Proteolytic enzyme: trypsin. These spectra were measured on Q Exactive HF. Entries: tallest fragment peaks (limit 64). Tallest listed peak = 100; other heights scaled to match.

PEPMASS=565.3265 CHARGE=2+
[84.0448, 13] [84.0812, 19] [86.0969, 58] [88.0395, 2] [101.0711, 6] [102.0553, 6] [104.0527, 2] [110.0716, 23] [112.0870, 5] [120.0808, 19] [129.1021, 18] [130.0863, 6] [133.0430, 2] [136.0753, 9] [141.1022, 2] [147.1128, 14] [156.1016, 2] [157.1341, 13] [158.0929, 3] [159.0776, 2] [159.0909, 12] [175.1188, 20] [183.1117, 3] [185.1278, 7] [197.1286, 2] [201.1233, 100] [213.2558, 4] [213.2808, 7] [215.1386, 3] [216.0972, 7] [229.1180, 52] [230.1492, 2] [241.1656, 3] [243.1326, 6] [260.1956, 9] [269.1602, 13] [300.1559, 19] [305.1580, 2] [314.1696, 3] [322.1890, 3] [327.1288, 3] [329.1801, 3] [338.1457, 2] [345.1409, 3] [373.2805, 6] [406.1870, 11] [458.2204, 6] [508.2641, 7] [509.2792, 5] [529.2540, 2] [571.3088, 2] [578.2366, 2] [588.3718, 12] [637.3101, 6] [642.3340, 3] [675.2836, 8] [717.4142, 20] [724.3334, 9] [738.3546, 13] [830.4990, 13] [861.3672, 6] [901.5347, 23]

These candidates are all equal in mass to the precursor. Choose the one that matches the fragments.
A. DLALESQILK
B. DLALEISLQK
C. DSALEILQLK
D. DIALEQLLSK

A = DLALESQILK. Per candidate, the matched b and y ions number 9 for A, 7 for B, 2 for C and 7 for D.

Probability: 0.99
Fragment annotation:
201.1233 a2
86.0969 immonium L/I
229.1180 b2
901.5347 y8
717.4142 y6
84.0812 immonium K-17
300.1559 b3
129.1021 y1-18
147.1128 y1
84.0448 immonium E-18
830.4990 y7
157.1341 int. LA-28
588.3718 y5
260.1956 y2
216.0972 int. SQ
185.1278 int. LA
101.0711 immonium Q
130.0863 y1-17
373.2805 y3
102.0553 immonium E
243.1326 int. LE
327.1288 int. ESQ-18
329.1801 int. SQI
215.1386 int. LE-28
345.1409 int. ESQ
314.1696 int. ALE
88.0395 a1